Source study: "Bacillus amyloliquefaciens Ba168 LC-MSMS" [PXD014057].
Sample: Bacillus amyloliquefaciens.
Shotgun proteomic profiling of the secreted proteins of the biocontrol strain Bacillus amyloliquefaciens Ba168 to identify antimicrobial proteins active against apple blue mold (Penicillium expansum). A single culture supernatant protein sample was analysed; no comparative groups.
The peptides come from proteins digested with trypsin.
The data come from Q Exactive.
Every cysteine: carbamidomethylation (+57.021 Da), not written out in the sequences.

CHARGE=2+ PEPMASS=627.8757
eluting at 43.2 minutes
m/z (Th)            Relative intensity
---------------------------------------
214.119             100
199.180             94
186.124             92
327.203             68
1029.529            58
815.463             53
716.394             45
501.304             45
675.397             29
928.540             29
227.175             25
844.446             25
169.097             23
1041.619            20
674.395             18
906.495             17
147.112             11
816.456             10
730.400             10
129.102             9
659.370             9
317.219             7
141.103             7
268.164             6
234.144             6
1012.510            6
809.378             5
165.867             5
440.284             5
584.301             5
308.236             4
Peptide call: NVIIVGGTPAVSK
Match probability: 0.99
Other candidates: -
Calculated monoisotopic mass: 1253.7343 Da; Bond coverage: 8 of 12; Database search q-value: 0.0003
Marked peaks: 147.112 y1, 234.144 y2, 501.304 y5, 659.370 y7, 716.394 y8, 815.463 y9, 928.540 y10, 1041.619 y11, 214.119 b2, 327.203 b3, 440.284 b4, 129.102 y1-H2O, 186.124 a2, 141.103 int PA-CO, 169.097 int PA, 199.180 int II-CO, 227.175 int II, 268.164 int PAV